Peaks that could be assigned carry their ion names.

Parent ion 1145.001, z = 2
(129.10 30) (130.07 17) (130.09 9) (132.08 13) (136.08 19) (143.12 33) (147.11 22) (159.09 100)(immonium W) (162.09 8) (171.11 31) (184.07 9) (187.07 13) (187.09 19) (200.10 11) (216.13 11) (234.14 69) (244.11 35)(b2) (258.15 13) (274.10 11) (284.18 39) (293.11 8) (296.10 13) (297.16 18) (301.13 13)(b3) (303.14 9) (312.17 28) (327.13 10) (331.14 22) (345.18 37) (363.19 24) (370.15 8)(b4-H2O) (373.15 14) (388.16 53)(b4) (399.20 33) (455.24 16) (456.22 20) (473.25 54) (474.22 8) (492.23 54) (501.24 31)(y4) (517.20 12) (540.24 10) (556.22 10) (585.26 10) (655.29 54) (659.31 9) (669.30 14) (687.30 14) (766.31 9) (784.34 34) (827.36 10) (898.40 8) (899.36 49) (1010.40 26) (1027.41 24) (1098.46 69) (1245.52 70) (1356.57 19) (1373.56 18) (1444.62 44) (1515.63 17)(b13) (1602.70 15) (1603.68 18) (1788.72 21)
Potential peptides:
- WGGSRNPWEC[+57.0215]VGEC[+57.0215]LNDPR | 90%
Elemental formula: C96H141N31O31S2
Theoretical neutral mass: 2287.9851 Da
Backbone bonds with an ion: 5 of 18
From protein: Mitochondrial intermediate peptidase (DASC09_001070, A0AAV5QDM1)
Location: 864-882
Order not fixed by the main ion series: W1-G2, R5-E13, C14-L15, N16-R19

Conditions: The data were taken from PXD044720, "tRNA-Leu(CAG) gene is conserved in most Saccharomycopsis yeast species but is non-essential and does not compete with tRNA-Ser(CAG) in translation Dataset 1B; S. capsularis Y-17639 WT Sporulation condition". organism=Saccharomycopsis capsularis. Sample conditions: strain: Y-17639; genotype: wild type; material: cells; medium: YM agar; time: 24 days; condition: sporulation. Digested with trypsin. The mass spectrometer was Q Exactive. Fragments with a clear isotope pattern were recalculated as singly charged ions.